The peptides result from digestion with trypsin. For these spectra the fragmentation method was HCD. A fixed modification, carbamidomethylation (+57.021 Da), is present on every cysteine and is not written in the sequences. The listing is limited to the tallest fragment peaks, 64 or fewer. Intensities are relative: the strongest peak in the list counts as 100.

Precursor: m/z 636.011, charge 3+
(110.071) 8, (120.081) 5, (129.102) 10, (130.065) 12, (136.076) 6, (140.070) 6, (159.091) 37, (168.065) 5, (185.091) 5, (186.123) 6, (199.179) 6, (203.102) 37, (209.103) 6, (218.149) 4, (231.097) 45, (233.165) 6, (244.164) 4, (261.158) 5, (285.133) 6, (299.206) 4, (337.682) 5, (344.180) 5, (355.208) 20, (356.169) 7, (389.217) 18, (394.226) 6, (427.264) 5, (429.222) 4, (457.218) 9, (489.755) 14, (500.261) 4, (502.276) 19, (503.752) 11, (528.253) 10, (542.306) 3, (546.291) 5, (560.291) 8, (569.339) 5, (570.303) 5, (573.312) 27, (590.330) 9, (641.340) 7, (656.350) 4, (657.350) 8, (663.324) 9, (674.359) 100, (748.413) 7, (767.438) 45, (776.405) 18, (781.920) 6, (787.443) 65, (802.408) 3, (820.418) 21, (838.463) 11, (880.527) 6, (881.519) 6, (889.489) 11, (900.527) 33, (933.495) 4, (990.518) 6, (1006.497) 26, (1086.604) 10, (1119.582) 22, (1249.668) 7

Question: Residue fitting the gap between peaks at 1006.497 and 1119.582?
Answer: The gap is 113.085, which matches leucine or isoleucine (L/I), residue mass 113.084.

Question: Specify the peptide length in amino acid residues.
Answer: A total of 16 residues.

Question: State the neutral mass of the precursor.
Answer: A neutral mass of 1905.011 Da follows from (m/z − 1.00728) × 3.

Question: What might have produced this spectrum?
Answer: TELGKQYWLITAFHAK [0.99]

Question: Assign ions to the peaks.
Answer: 218.149 y2; 355.208 y3; 502.276 y4; 573.312 y5; 674.359 y6; 337.682 y6++; 787.443 y7; 394.226 y7++; 900.527 y8; 1086.604 y9; 1249.668 y10; 781.920 y13++; 838.463 y14++; 231.097 b2; 344.180 b3; 657.350 b6; 820.418 b7; 1006.497 b8; 503.752 b8++; 1119.582 b9; 560.291 b9++; 776.405 b13++; 129.102 y1-H2O; 656.350 y6-H2O; 802.408 b7-H2O; 203.102 a2; 186.123 internal-GK; 209.103 internal-HA; 285.133 internal-FH; 299.206 internal-LGK; 356.169 internal-AFH; 427.264 internal-LGKQ; 457.218 internal-TAFH; 110.071 immonium H; 120.081 immonium F; 136.076 immonium Y; 159.091 immonium W

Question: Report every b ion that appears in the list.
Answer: b2, b3, b6, b7, b8, b9 and b13.

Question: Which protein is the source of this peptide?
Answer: TGF-beta receptor type-2 (TGFBR2, P37173), residues 315 to 330.

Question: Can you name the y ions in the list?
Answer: y2, y3, y4, y5, y6, y7, y8, y9, y10, y13 and y14.